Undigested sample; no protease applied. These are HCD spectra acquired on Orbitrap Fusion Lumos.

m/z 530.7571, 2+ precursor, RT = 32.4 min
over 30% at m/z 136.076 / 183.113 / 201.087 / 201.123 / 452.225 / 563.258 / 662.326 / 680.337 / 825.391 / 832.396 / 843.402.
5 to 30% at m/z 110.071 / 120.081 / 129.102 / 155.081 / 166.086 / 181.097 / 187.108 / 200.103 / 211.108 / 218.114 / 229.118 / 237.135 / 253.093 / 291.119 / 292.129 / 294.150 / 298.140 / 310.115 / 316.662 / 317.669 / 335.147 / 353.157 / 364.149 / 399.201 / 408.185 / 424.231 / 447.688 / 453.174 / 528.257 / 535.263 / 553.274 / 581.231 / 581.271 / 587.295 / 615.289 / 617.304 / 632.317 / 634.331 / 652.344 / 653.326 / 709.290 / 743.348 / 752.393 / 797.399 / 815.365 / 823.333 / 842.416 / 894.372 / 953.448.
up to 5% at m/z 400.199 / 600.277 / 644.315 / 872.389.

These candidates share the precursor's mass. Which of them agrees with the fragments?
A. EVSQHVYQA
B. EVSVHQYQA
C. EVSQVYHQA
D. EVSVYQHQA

EVSQHVYQA, listed as A.

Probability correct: 99%
Assigned peaks:
mz,ion
218.114,y2
617.304,y5
832.396,y7
229.118,b2
581.271,b5
680.337,b6
843.402,b7
200.103,y2-H2O
201.087,y2-NH3
364.149,y3-NH3
600.277,y5-NH3
815.365,y7-NH3
408.185,y7-NH3^2
211.108,b2-H2O
298.140,b3-H2O
563.258,b5-H2O
662.326,b6-H2O
825.391,b7-H2O
953.448,b8-H2O
201.123,a2
553.274,a5
652.344,a6
187.108,int. VS
237.135,int. HV
292.129,int. YQ
335.147,int. SQH-H2O
353.157,int. SQH
400.199,int. HVY
452.225,int. VSQH
528.257,int. QHVY
110.071,imm(H)
136.076,imm(Y)